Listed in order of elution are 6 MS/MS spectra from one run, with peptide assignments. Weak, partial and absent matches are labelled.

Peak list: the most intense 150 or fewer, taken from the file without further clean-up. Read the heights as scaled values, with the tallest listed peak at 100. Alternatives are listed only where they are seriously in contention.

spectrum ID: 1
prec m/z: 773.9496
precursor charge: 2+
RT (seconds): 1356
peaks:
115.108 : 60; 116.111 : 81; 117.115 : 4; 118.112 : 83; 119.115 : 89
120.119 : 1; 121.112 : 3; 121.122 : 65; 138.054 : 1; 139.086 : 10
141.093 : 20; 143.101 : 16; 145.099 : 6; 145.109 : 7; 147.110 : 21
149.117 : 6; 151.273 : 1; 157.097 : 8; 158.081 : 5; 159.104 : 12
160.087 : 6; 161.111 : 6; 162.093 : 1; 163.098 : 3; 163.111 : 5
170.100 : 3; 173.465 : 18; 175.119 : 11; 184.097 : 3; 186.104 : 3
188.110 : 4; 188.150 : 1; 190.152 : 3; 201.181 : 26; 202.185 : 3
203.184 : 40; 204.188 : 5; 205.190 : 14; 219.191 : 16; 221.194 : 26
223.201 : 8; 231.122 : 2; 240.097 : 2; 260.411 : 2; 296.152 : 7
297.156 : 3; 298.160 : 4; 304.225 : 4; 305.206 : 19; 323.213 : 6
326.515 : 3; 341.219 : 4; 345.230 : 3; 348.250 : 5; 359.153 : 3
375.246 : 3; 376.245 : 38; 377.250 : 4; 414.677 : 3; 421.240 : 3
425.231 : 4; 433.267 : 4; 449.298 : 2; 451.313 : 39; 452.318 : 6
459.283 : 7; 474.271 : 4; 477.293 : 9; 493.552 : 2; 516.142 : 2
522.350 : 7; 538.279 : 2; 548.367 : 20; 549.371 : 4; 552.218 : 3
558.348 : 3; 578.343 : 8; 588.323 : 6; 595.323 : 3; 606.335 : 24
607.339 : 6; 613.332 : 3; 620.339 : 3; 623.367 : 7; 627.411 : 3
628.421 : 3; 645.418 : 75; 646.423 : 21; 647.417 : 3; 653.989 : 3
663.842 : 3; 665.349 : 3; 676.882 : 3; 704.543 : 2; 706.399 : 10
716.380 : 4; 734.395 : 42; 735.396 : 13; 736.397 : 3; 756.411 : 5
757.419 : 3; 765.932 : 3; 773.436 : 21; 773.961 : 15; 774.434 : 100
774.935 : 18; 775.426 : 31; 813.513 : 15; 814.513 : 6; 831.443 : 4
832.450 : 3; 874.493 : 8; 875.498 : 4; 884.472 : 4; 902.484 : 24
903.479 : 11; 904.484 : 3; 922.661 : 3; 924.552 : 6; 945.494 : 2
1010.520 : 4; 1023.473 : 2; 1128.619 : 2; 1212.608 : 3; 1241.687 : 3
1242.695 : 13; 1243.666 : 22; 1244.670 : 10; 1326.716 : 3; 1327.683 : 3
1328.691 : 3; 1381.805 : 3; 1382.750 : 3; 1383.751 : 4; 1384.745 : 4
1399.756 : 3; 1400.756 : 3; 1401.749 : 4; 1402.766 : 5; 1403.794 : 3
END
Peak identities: 451.313 y1 +K(itraq8), 548.367 y2 +P, 645.418 y3 +P, 813.513 y5 +PA, 376.245 b1 +(itraq8)-A, 477.293 b2 +T, 606.335 b3 +E, 734.395 b4 +Q, 831.443 b5 +P, 902.484 b6 +A, 627.411 y3-H2O, 459.283 b2-H2O, 588.323 b3-H2O, 716.380 b4-H2O, 884.472 b6-H2O, 348.250 a1, 449.298 a2, 578.343 a3, 706.399 a4, 359.153 int(TEQ), 115.108 reporter ion, 116.111 reporter ion, 117.115 reporter ion, 118.112 reporter ion, 119.115 reporter ion, 120.119 reporter ion, 121.112 reporter ion, 121.122 reporter ion, 377.250 b1 isotope, 452.318 y1 isotope, 549.371 y2 isotope, 607.339 b3 isotope, 646.423 y3 isotope, 735.396 b4 isotope, 736.397 b4 2nd isotope, 814.513 y5 isotope, 832.450 b5 isotope, 903.479 b6 isotope, 904.484 b6 2nd isotope
Proposed peptide: (itraq8)-ATEQPAPPK(itraq8)
How sure: 99%
Modified residues: an iTRAQ 8-plex tag on the N-terminus and an iTRAQ 8-plex tag on K9 | Theoretical neutral mass: 1545.8976 Da | Intensity explained: 51% | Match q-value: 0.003

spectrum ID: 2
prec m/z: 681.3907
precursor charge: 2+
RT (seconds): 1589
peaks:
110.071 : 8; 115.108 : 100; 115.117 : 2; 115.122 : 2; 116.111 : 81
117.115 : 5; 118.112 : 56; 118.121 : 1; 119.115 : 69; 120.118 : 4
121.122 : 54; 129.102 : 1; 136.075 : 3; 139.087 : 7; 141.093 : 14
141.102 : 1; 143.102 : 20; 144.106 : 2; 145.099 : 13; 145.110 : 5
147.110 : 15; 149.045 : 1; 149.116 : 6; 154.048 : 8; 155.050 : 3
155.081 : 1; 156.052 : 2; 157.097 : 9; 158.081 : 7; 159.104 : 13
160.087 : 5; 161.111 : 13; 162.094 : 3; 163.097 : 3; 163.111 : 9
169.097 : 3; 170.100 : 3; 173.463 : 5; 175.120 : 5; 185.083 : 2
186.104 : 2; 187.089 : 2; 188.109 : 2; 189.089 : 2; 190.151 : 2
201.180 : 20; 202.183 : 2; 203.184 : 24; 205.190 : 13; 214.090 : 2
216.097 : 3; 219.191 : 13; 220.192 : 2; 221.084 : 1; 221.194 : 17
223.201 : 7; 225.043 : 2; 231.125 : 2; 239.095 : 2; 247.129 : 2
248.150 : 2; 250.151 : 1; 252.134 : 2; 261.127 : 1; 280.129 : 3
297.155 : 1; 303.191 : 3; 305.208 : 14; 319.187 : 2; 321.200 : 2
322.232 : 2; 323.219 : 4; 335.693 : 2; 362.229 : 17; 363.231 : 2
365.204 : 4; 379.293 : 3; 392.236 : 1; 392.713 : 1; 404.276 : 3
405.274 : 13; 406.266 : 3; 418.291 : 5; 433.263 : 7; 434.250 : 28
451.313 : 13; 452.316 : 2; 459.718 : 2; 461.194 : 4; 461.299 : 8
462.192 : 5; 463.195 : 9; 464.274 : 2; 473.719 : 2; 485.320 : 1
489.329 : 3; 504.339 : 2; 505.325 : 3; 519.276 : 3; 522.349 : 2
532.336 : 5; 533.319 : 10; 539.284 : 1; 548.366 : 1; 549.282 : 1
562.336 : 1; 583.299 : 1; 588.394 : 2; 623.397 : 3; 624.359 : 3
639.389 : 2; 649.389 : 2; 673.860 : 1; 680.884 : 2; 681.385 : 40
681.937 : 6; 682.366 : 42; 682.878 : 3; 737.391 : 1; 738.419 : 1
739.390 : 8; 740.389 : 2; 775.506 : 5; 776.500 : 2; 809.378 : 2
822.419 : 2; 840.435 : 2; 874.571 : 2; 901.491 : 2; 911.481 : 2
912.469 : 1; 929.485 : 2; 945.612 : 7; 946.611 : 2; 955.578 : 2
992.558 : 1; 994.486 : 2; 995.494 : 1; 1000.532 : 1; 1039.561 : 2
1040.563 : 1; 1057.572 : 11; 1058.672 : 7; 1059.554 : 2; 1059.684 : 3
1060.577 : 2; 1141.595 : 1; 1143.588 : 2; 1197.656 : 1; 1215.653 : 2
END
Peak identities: 451.313 y1 +K(itraq8), 522.349 y2 +A, 623.397 y3 +T, 738.419 y4 +D, 901.491 y5 +Y, 362.229 b1 +(itraq8)-G, 461.299 b2 +V, 624.359 b3 +Y, 739.390 b4 +D, 840.435 b5 +T, 911.481 b6 +A, 504.339 y2-H2O, 505.325 y2-NH3, 822.419 b5-H2O, 136.075 imm(Y), 305.208 whole tag, 115.108 reporter ion, 115.117 reporter ion, 115.122 reporter ion, 116.111 reporter ion, 117.115 reporter ion, 118.112 reporter ion, 118.121 reporter ion, 119.115 reporter ion, 120.118 reporter ion, 121.122 reporter ion, 363.231 b1 isotope, 452.316 y1 isotope, 740.389 b4 isotope
Proposed peptide: (itraq8)-GVYDTAK(itraq8)
How sure: 80%
Lower-ranked matches: something unlisted (20%)

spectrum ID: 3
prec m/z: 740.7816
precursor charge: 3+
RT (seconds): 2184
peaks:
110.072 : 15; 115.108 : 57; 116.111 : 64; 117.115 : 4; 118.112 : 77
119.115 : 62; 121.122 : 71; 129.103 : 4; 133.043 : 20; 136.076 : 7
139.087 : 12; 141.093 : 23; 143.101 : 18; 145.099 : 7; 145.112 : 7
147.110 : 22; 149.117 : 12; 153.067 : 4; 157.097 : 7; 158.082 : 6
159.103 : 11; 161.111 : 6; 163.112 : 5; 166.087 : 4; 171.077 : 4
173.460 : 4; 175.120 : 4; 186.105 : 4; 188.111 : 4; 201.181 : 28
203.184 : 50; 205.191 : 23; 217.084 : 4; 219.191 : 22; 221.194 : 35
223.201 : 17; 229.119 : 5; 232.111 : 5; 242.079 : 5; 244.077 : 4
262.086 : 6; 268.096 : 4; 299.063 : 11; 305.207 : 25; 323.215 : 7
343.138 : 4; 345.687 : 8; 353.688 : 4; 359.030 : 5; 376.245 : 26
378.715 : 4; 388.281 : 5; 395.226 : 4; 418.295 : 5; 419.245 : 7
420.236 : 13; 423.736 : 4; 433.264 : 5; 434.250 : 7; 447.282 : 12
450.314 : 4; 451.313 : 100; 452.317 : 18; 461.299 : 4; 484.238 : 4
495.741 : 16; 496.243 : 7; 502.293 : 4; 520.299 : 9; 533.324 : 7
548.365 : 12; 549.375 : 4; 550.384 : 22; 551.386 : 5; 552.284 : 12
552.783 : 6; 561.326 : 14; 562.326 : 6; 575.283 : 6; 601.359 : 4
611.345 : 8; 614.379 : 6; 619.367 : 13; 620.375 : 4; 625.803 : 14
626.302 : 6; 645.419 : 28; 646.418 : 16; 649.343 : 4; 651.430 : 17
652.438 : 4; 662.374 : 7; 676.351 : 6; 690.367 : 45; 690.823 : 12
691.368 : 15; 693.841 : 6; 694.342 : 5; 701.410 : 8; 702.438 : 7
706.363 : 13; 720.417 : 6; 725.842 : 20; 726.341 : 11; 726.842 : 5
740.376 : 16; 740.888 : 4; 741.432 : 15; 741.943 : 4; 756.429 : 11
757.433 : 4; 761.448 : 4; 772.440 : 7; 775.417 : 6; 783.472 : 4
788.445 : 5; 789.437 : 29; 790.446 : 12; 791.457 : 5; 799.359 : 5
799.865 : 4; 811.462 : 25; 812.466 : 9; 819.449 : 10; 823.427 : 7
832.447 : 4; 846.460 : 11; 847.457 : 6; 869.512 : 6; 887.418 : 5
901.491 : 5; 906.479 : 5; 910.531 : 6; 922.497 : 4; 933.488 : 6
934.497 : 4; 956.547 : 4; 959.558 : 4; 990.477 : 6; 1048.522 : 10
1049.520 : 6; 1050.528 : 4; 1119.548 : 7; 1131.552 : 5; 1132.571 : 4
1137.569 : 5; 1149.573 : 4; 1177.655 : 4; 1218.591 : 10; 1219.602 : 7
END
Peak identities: 451.313 y1 +K(itraq8), 548.365 y2 +P, 645.419 y3 +P, 323.215 y3 2+, 419.245 b1 +(itraq8)-N, 520.299 b2 +T, 619.367 b3 +V, 756.429 b4 +H, 378.715 b4 2+, 869.512 b5 +L, 956.547 b6 +S, 502.293 b2-H2O, 601.359 b3-H2O, 110.072 imm(H), 115.108 reporter ion, 116.111 reporter ion, 117.115 reporter ion, 118.112 reporter ion, 119.115 reporter ion, 121.122 reporter ion, 452.317 y1 isotope, 620.375 b3 isotope, 646.418 y3 isotope, 757.433 b4 isotope
Proposed peptide: (itraq8)-NTVHLSWK(itraq8)PPK(itraq8) picked at isotope +1
How sure: 99%
Modified residues: an iTRAQ 8-plex tag on the N-terminus, an iTRAQ 8-plex tag on K8 and an iTRAQ 8-plex tag on K11 | Theoretical neutral mass: 2218.3354 Da | Intensity explained: 34% | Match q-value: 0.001

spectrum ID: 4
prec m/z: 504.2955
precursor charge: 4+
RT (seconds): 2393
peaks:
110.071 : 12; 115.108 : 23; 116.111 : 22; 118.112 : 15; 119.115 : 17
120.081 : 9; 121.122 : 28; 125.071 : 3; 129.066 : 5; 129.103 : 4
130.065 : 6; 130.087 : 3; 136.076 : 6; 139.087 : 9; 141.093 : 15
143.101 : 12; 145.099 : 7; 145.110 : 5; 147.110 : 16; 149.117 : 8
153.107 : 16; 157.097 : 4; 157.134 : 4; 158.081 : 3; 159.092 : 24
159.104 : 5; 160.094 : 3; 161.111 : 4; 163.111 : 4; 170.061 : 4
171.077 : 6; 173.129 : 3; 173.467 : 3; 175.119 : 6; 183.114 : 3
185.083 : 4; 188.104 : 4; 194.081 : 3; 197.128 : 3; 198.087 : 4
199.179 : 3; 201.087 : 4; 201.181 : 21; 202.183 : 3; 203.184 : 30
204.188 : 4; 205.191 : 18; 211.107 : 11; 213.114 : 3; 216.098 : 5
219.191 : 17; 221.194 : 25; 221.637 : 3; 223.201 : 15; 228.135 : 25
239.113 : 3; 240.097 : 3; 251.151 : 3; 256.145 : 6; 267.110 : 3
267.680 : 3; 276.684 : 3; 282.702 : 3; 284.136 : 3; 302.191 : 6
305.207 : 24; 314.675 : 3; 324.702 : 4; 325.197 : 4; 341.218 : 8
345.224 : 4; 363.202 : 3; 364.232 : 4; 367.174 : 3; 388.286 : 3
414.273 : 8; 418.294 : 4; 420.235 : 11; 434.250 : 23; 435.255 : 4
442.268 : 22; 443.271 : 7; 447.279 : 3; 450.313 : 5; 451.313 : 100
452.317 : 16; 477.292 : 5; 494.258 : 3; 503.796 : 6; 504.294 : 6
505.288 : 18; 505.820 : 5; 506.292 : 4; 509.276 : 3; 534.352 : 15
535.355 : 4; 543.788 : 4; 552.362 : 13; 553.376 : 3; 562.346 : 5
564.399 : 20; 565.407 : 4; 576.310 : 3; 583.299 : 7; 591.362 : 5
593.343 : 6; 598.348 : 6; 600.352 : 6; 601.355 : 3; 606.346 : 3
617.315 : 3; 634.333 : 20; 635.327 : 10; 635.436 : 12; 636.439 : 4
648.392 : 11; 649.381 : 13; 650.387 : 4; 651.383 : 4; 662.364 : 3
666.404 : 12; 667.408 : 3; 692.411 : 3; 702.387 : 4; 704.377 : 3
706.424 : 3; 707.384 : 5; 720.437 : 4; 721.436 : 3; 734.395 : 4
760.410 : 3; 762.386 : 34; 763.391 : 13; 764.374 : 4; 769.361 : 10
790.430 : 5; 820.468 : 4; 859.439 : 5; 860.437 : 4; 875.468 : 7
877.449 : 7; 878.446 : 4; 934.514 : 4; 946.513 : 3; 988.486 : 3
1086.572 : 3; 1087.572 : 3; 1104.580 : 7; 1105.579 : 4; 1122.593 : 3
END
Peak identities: 451.313 y1 +K(itraq8), 552.362 y2 +T, 276.684 y2 2+, 666.404 y3 +N, 228.135 b2 +VQ, 341.218 b3 +L, 591.362 b5 +LH, 692.411 b6 +T, 820.468 b7 +Q, 934.514 b8 +N, 1122.593 b10 +TS, 534.352 y2-H2O, 267.680 y2-H2O 2+, 648.392 y3-H2O, 649.381 y3-NH3, 324.702 y3-H2O 2+, 325.197 y3-NH3 2+, 211.107 b2-NH3, 509.276 b9-H2O 2+, 1104.580 b10-H2O, 504.294 prec 4+, 364.232 int(LLH), 367.174 int(HTQ), 442.268 int(LINT), 110.071 imm(H), 115.108 reporter ion, 116.111 reporter ion, 118.112 reporter ion, 119.115 reporter ion, 121.122 reporter ion, 443.271 int(LINT) isotope, 452.317 y1 isotope, 535.355 y2-H2O isotope, 650.387 y3-NH3 isotope, 667.408 y3 isotope, 1105.579 b10-H2O isotope
Proposed peptide: VQLLHTQNTSLINTK(itraq8)
How sure: 99%
Modified residues: an iTRAQ 8-plex tag on K15 | Theoretical neutral mass: 2013.1525 Da | Intensity explained: 36% | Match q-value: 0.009

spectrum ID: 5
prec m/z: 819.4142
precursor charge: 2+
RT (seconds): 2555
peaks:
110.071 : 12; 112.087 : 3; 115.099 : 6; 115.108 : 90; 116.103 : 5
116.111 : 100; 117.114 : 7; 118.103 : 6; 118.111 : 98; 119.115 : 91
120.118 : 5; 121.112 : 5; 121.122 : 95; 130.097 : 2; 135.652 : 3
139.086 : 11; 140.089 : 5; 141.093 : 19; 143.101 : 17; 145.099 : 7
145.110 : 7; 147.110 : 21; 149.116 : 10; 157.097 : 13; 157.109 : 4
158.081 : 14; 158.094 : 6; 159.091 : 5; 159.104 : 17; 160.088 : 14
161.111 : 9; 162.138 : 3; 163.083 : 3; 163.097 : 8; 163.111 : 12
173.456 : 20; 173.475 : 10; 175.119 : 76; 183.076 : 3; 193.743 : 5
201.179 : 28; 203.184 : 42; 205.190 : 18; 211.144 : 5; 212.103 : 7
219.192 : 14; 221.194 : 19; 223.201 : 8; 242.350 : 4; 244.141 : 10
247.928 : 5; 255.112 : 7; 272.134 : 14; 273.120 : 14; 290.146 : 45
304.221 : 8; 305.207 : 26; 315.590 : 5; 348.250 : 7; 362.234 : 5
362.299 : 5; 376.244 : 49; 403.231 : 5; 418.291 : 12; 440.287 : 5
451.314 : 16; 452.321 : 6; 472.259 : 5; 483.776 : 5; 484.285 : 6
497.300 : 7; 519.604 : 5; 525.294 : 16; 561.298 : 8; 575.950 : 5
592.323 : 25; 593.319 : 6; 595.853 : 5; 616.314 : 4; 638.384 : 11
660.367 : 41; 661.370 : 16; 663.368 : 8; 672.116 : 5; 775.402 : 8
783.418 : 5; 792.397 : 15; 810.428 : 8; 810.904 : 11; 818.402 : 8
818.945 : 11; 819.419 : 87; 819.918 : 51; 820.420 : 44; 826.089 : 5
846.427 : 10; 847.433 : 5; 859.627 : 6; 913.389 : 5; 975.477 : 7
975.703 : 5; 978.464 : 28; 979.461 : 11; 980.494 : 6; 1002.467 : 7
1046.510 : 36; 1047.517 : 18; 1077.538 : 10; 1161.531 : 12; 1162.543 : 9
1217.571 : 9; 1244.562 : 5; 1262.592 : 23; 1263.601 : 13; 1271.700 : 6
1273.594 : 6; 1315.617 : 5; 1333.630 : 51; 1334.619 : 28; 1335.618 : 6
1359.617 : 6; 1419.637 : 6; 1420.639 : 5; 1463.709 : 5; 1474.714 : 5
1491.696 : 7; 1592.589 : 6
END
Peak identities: 175.119 y1 +R, 290.146 y2 +N(deam), 403.231 y3 +L, 561.298 y5 +AS, 660.367 y6 +V, 775.402 y7 +D, 846.427 y8 +A, 975.477 y9 +E, 1046.510 y10 +A, 1161.531 y11 +D, 1262.592 y12 +T, 376.244 b1 +(itraq8)-A, 592.323 b3 +TD, 663.368 b4 +A, 792.397 b5 +E, 978.464 b7 +AD, 1077.538 b8 +V, 1463.709 b12, 157.109 y1-H2O, 158.094 y1-NH3, 272.134 y2-H2O, 273.120 y2-NH3, 472.259 y4-H2O, 1244.562 y12-H2O, 1217.571 b10-H2O, 348.250 a1, 810.428 prec-H2O 2+, 810.904 prec-NH3 2+, 819.419 prec 2+, 112.087 imm(R-NH3), 115.108 reporter ion, 116.103 reporter ion, 116.111 reporter ion, 117.114 reporter ion, 118.103 reporter ion, 118.111 reporter ion, 119.115 reporter ion, 120.118 reporter ion, 121.112 reporter ion, 121.122 reporter ion, 661.370 y6 isotope, 819.918 prec 2+ isotope, 820.420 prec 2+ 2nd isotope, 847.433 y8 isotope, 979.461 b7 isotope, 1047.517 y10 isotope, 1162.543 y11 isotope, 1263.601 y12 isotope
Proposed peptide: (itraq8)-ATDAEADVASLN(deam)R
How sure: 99%
Modified residues: an iTRAQ 8-plex tag on the N-terminus and deamidation on N12 | Theoretical neutral mass: 1636.8211 Da | Intensity explained: 62% | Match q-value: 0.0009

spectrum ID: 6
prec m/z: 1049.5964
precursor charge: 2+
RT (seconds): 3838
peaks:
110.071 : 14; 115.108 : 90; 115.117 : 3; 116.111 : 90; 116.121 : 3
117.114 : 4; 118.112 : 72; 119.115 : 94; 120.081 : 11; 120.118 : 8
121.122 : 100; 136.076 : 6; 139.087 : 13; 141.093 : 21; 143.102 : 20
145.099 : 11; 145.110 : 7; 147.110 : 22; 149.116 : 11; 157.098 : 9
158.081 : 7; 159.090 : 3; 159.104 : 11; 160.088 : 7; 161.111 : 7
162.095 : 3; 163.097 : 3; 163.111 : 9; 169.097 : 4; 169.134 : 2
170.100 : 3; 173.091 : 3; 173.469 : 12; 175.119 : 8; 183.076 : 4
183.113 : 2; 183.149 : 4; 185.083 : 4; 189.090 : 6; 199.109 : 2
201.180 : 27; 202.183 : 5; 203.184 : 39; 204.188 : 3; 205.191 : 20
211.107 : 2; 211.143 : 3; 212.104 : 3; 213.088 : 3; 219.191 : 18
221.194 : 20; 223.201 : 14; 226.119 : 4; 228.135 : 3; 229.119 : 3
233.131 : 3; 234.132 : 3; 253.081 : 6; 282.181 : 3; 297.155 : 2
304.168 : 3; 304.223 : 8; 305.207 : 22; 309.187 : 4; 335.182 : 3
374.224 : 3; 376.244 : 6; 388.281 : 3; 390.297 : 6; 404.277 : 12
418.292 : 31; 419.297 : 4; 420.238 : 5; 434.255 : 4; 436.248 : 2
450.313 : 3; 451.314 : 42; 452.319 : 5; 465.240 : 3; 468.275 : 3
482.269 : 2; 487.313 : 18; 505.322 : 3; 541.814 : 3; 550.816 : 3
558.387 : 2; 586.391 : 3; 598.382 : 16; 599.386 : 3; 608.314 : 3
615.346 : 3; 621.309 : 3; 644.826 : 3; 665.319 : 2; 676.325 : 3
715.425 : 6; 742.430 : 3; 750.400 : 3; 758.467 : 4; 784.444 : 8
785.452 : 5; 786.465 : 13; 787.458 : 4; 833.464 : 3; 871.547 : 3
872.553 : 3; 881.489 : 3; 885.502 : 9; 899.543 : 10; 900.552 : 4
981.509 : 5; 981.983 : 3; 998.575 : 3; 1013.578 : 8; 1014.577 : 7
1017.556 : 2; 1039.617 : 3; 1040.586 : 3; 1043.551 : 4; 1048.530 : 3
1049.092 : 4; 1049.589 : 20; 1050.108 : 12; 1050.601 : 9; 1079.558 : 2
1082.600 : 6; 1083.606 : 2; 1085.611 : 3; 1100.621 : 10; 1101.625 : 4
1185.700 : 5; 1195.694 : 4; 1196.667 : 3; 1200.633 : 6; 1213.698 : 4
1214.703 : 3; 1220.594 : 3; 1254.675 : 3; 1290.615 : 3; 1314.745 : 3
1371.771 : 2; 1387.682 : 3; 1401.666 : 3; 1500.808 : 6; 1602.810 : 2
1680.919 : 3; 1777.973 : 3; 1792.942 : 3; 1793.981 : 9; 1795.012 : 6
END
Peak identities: 451.314 y1 +K(itraq8), 598.382 y2 +F, 784.444 y4 +GE, 885.502 y5 +T, 998.575 y6 +L, 1085.611 y7 +S, 418.292 b1 +(itraq8)-L, 487.313 b2 +S(-h2o), 715.425 b4 +VE, 786.465 b5 +A, 899.543 b6 +L, 1013.578 b7 +N, 1100.621 b8 +S, 1213.698 b9 +L, 1314.745 b10 +T, 1371.771 b11 +G, 1500.808 b12 +E, 1082.600 b8-H2O, 1195.694 b9-H2O, 1196.667 b9-NH3, 390.297 a1, 558.387 a3, 758.467 a5, 871.547 a6, 1185.700 a9, 1040.586 prec-H2O 2+, 1049.589 prec 2+, 115.108 reporter ion, 115.117 reporter ion, 116.111 reporter ion, 116.121 reporter ion, 117.114 reporter ion, 118.112 reporter ion, 119.115 reporter ion, 120.118 reporter ion, 121.122 reporter ion, 419.297 b1 isotope, 452.319 y1 isotope, 599.386 y2 isotope, 785.452 y4 isotope, 872.553 a6 isotope, 900.552 b6 isotope, 1014.577 b7 isotope, 1083.606 b8-H2O isotope, 1101.625 b8 isotope, 1214.703 b9 isotope
Proposed peptide: (itraq8)-LS(-h2o)VEALNSLTGEFK(itraq8)
How sure: 70%
Lower-ranked matches: (itraq8)-LSVE(-h2o)ALNSLTGEFK(itraq8) (20%)
Same sequence; the site is what is uncertain.
Species: Sus scrofa

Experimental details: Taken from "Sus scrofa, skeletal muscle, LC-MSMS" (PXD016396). Organism: Sus scrofa domesticus. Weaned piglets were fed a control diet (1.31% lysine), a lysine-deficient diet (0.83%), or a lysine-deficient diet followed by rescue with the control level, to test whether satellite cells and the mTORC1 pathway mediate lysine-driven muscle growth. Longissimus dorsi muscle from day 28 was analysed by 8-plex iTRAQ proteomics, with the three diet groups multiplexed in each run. Muscle lysed in SDS/urea buffer with PMSF, reduced with TCEP, alkylated with iodoacetamide, trypsin digested, iTRAQ 8-plex labelled, pooled and fractionated; nano-LC-MS/MS on an Orbitrap instrument. The sample: run type: fraction series; strain: Duroc x Landrace x Large White crossbred; material: longissimus dorsi skeletal muscle; multiplexed diets: control (1.31% lysine), lysine deficiency (0.83% lysine), lysine rescue, pooled reference; fraction: 8. The proteins underwent trypsin digestion. The measurements used Orbitrap Fusion as the mass spectrometer and HCD for fragmentation.